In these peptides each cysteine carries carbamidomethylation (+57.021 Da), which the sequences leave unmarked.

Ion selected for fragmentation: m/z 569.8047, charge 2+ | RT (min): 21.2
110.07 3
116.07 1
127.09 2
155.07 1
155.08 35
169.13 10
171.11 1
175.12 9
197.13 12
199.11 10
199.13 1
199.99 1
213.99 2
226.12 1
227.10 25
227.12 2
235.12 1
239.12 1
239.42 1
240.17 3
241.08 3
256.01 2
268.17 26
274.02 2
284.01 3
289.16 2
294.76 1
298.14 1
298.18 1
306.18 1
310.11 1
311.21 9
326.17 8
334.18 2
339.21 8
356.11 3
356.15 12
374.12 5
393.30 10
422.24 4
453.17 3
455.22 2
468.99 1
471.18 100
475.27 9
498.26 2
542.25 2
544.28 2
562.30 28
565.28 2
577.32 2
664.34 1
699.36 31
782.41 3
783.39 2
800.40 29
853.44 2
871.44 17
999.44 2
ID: PGLATHSSVNR (near certain)
PTMs: none
Monoisotopic mass: 1137.5891 Da
Error: +5.1 ppm
Explained intensity: 48%
Protein match: Activating molecule in BECN1-regulated autophagy protein 1 (AMBRA1, Q9C0C7)
Protein positions: 827-837
Taxon: Homo sapiens
Precursor neutral mass: 1137.595 Da
Order taken from the database: P1-G2, S8-V9
Peak assignments:
110.07 3 imm(H)
116.07 1 ?
127.09 2 a2
155.07 1 ?
155.08 35 b2
169.13 10 ?
171.11 1 internal-GL
175.12 9 y1
197.13 12 ?
199.11 10 ?
199.13 1 ?
199.99 1 ?
213.99 2 ?
226.12 1 ?
227.10 25 ?
227.12 2 ?
235.12 1 ?
239.12 1 internal-TH
239.42 1 ?
240.17 3 a3
241.08 3 ?
256.01 2 ?
268.17 26 b3
274.02 2 ?
284.01 3 ?
289.16 2 y2
294.76 1 ?
298.14 1 ?
298.18 1 ?
306.18 1 ?
310.11 1 ?
311.21 9 a4
326.17 8 ?
334.18 2 ?
339.21 8 b4
356.11 3 ?
356.15 12 ?
374.12 5 ?
393.30 10 ?
422.24 4 b5-H2O
453.17 3 ?
455.22 2 ?
468.99 1 ?
471.18 100 ?
475.27 9 y4
498.26 2 ?
542.25 2 ?
544.28 2 y5-H2O
562.30 28 y5
565.28 2 ?
577.32 2 b6
664.34 1 ?
699.36 31 y6
782.41 3 ?
783.39 2 y7-NH3
800.40 29 y7
853.44 2 y8-H2O
871.44 17 y8
999.44 2 ?

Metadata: The biological material was derived from Homo sapiens. Fragmentation was done with HCD.